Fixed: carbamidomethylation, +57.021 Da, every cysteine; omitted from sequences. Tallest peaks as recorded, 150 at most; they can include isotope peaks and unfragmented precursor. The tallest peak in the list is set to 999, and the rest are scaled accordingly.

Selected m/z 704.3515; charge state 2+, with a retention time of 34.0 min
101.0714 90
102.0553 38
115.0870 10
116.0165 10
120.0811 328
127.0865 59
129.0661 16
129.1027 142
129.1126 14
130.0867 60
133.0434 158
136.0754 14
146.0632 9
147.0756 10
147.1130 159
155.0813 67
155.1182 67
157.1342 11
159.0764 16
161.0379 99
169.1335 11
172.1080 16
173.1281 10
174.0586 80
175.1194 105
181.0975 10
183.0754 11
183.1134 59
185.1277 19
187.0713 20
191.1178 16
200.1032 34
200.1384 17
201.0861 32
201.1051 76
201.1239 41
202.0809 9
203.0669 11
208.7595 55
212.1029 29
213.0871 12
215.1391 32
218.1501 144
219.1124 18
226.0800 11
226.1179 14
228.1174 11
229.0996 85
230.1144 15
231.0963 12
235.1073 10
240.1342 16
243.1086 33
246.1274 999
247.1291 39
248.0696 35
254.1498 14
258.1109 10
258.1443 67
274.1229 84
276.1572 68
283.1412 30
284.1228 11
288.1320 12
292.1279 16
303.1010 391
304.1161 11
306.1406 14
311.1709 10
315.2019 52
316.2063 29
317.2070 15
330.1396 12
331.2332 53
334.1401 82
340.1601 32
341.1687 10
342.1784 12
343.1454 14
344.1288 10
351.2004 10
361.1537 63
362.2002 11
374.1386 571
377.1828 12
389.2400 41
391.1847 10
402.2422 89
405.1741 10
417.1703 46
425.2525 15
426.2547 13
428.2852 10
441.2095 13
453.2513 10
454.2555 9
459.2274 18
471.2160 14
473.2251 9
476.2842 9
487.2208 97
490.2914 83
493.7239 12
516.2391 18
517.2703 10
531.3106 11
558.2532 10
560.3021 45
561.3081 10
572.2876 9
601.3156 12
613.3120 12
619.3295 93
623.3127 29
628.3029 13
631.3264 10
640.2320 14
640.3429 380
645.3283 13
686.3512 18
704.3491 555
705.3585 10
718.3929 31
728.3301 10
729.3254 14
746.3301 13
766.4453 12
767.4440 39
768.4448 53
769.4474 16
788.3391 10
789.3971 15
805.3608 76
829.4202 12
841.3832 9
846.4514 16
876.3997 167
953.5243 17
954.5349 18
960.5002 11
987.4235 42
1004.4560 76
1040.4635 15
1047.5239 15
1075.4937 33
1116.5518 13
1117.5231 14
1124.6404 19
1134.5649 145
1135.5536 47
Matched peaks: 147.1130 [y1], 276.1572 [y2], 389.2400 [y3], 490.2914 [y4], 619.3295 [y5], 718.3929 [y6], 846.4514 [y7], 960.5002 [y8], 1047.5239 [y9], 1134.5649 [y10], 274.1229 [b2], 361.1537 [b3], 129.1027 [y1-H2O], 130.0867 [y1-NH3], 258.1443 [y2-H2O], 601.3156 [y5-H2O], 829.4202 [y7-NH3], 1116.5518 [y10-H2O], 1117.5231 [y10-NH3], 343.1454 [b3-H2O], 133.0434 [a1], 246.1274 [a2], 330.1396 [int(SNQ)], 342.1784 [int(NQV)], 417.1703 [int(SSNQ)], 473.2251 [int(ETLE)], 101.0714 [immonium Q], 102.0553 [immonium E], 247.1291 [a2+i]
Sequences that fit:
#1 CISSNQVETLEK (99%)
Formula: C57H98N16O23S | Monoisotopic mass: 1406.6711 Da | Precursor mass error: +12.3 ppm

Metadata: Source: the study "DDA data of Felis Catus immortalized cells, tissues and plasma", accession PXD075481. Organism of origin: Felis catus. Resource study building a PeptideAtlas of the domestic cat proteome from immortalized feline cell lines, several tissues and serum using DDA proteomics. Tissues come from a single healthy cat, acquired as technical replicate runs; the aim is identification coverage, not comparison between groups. Conditions of this sample: material: brain tissue; health: healthy. The protease here was trypsin. Instrument: Q Exactive HF, HCD.